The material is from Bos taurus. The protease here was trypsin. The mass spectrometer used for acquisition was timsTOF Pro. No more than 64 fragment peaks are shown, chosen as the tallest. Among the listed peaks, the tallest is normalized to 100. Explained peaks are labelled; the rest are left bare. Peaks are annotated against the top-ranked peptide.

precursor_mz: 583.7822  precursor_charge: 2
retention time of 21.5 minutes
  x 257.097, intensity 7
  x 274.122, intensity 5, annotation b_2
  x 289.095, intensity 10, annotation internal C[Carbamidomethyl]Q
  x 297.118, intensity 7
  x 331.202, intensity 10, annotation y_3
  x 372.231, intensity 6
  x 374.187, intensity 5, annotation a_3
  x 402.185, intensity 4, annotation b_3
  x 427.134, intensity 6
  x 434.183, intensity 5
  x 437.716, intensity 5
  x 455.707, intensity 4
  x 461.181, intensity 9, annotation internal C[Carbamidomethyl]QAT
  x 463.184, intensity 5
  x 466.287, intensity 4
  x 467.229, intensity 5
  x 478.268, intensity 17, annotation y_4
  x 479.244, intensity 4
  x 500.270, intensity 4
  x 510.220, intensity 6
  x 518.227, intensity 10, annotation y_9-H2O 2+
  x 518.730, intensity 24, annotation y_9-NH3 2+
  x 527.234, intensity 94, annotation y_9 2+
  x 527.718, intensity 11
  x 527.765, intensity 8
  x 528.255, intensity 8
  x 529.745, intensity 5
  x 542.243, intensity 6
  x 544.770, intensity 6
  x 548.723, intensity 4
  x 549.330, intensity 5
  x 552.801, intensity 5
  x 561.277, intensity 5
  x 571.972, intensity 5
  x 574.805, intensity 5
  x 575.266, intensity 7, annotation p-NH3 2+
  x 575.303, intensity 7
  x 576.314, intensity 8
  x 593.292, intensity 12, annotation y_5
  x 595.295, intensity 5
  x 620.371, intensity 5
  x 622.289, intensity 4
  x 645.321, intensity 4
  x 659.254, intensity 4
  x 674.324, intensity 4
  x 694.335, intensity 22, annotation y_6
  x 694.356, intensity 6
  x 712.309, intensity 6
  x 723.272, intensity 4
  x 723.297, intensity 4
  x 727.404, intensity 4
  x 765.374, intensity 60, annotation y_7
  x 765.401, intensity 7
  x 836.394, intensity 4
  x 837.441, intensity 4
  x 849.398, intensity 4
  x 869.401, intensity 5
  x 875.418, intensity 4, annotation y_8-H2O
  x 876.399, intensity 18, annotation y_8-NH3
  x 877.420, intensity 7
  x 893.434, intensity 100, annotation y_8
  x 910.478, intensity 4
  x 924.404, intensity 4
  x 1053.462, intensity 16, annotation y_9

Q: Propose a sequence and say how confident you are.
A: IC[Carbamidomethyl]QATDFSPK
Conf.: firm, 99%
Alternative assignments: -

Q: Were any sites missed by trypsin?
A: It has none.

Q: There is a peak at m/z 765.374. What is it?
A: m/z 765.374 is assigned as y_7, that is, the last 7 residues (ATDFSPK), charge 1+.

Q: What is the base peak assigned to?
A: m/z 893.434 corresponds to y_8, i.e. the last 8 residues (QATDFSPK), charge 1+.